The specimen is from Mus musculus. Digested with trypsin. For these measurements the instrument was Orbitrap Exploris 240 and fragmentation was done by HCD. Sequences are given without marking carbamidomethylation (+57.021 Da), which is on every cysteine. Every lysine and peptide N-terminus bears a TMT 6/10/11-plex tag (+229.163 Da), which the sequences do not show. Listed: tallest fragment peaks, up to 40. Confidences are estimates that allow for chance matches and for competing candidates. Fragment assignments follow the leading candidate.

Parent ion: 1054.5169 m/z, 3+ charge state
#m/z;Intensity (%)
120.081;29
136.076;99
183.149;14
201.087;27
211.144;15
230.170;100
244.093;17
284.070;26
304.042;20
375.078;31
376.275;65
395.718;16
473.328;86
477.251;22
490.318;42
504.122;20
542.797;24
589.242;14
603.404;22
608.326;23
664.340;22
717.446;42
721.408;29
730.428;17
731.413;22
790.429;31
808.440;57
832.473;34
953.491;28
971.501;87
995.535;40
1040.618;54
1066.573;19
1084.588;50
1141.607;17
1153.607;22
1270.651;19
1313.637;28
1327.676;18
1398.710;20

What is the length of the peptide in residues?
Number of residues: 24.

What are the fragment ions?
imm(Y) 136.076
whole tag 230.170
int GEG 244.093
y(1) 376.275
y(2) 490.318
y(3) 603.404
b(3) 608.326
y(4) 717.446
b(4) 721.408
b(5)-H2O 790.429
b(5) 808.440
y(5) 832.473
b(6)-H2O 953.491
b(6) 971.501
y(6) 995.535
y(7) 1066.573
b(7) 1084.588
b(8) 1141.607
y(8) 1153.607
b(9) 1270.651
y(9) 1313.637
b(10) 1327.676
b(11) 1398.710

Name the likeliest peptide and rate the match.
YTNLSYIGEGAYGMVCSAYDNLNK
Assignment confidence: firm, 99%

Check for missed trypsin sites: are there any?
None.

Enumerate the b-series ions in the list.
b3, b4, b5, b6, b7, b8, b9, b10 and b11.